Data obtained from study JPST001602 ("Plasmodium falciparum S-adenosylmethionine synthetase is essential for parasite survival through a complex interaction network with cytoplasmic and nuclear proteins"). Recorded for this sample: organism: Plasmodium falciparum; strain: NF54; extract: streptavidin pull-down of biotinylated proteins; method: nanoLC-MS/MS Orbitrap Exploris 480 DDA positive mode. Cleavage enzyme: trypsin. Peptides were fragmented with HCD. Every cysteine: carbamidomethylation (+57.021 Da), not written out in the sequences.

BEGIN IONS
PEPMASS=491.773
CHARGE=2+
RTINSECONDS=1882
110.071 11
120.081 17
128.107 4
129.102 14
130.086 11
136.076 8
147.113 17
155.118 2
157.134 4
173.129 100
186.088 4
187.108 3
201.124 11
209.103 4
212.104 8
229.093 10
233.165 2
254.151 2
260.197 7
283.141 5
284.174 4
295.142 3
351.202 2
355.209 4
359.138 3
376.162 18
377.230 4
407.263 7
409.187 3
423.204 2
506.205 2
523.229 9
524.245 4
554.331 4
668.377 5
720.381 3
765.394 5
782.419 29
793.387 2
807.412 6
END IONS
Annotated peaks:
* 147.113 = y1
* 260.197 = y2
* 407.263 = y3
* 554.331 = y4
* 668.377 = y5
* 782.419 = y6
* 201.124 = b2
* 129.102 = y1-H2O
* 130.086 = y1-NH3
* 765.394 = y6-NH3
* 173.129 = a2
* 229.093 = int. NN
* 295.142 = int. FF
* 376.162 = int. NNF
* 409.187 = int. NFF
* 523.229 = int. NNFF
* 120.081 = imm(F)
Assignment: SINNFFIK 0.99
Modified residues: none | Formula: C47H71N11O12 | Calculated monoisotopic mass: 981.5284 Da | Intensity explained: 74% | Bonds covered: 6 of 7 | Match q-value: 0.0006